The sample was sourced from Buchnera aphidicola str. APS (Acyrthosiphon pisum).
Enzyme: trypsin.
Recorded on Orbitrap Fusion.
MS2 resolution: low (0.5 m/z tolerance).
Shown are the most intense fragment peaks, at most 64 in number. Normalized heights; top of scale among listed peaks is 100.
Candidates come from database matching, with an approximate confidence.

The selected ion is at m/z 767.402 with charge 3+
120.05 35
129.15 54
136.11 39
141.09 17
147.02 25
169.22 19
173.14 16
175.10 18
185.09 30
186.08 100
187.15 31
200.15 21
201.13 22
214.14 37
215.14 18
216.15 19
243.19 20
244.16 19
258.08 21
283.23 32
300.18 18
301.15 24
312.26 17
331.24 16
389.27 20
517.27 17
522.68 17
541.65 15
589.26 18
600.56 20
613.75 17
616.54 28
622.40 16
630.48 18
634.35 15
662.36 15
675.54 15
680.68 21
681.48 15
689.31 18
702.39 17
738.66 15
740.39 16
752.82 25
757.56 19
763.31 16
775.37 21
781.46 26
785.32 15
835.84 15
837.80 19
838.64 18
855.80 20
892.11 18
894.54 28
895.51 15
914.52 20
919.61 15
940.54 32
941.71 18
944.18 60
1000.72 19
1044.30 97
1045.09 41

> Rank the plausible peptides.
* NVSIVLLGHADKIGSDEYNQK (0.99)

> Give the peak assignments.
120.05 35 none
129.15 54 y1-H2O
136.11 39 imm. Y
141.09 17 none
147.02 25 y1
169.22 19 none
173.14 16 none
175.10 18 none
185.09 30 none
186.08 100 a2
187.15 31 none
200.15 21 none
201.13 22 none
214.14 37 b2
215.14 18 none
216.15 19 none
243.19 20 none
244.16 19 none
258.08 21 none
283.23 32 b3-H2O
300.18 18 none
301.15 24 b3
312.26 17 none
331.24 16 none
389.27 20 y3
517.27 17 none
522.68 17 none
541.65 15 none
589.26 18 none
600.56 20 none
613.75 17 none
616.54 28 none
622.40 16 none
630.48 18 none
634.35 15 none
662.36 15 none
675.54 15 none
680.68 21 none
681.48 15 none
689.31 18 none
702.39 17 none
738.66 15 none
740.39 16 none
752.82 25 y13++ or b15++
757.56 19 none
763.31 16 none
775.37 21 none
781.46 26 y14++
785.32 15 none
835.84 15 none
837.80 19 none
838.64 18 none
855.80 20 none
892.11 18 none
894.54 28 y16++
895.51 15 none
914.52 20 none
919.61 15 none
940.54 32 y8
941.71 18 y8 iso1
944.18 60 y17++
1000.72 19 y18++
1044.30 97 y19++
1045.09 41 none

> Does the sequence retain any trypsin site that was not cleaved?
Yes: after K12 (1 in all).

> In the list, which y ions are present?
y1, y3, y8, y14, y16, y17, y18 and y19.